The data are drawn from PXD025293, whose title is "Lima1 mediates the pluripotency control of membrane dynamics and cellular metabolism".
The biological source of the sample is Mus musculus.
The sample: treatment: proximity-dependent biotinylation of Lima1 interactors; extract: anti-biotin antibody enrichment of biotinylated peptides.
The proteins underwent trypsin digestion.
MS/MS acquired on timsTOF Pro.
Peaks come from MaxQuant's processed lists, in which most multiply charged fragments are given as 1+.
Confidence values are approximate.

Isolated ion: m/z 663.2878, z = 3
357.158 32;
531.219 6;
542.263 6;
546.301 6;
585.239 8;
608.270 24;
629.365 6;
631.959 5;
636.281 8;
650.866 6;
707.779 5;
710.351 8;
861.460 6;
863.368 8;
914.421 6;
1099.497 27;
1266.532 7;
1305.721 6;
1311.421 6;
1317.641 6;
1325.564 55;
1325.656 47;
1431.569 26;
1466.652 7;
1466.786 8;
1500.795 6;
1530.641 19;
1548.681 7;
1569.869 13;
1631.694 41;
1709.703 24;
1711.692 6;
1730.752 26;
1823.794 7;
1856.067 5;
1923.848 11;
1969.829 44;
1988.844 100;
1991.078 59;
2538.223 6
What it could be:
1. C(+57.02)PVTVC(+57.02)GDVHGQFHDLM(+15.99)	80%
2. C(+57.02)PVTVC(+57.02)GDVHGQFH(+15.99)DLM	15%
Labelled peaks for the leading candidate:
357.158 32 = b(3);
531.219 6 = y(4);
542.263 6 = n/a;
546.301 6 = n/a;
585.239 8 = n/a;
608.270 24 = n/a;
629.365 6 = n/a;
631.959 5 = n/a;
636.281 8 = y(11)++;
650.866 6 = n/a;
707.779 5 = y(12)-NH3++;
710.351 8 = n/a;
861.460 6 = n/a;
863.368 8 = y(7);
914.421 6 = y(16)++;
1099.497 27 = y(9);
1266.532 7 = n/a;
1305.721 6 = n/a;
1311.421 6 = n/a;
1317.641 6 = n/a;
1325.564 55 = n/a;
1325.656 47 = n/a;
1431.569 26 = y(12);
1466.652 7 = y(13)-CH4SO;
1466.786 8 = n/a;
1500.795 6 = n/a;
1530.641 19 = y(13);
1548.681 7 = n/a;
1569.869 13 = n/a;
1631.694 41 = y(14);
1709.703 24 = b(15);
1711.692 6 = n/a;
1730.752 26 = y(15);
1823.794 7 = n/a;
1856.067 5 = n/a;
1923.848 11 = n/a;
1969.829 44 = n/a;
1988.844 100 = n/a;
1991.078 59 = n/a;
2538.223 6 = n/a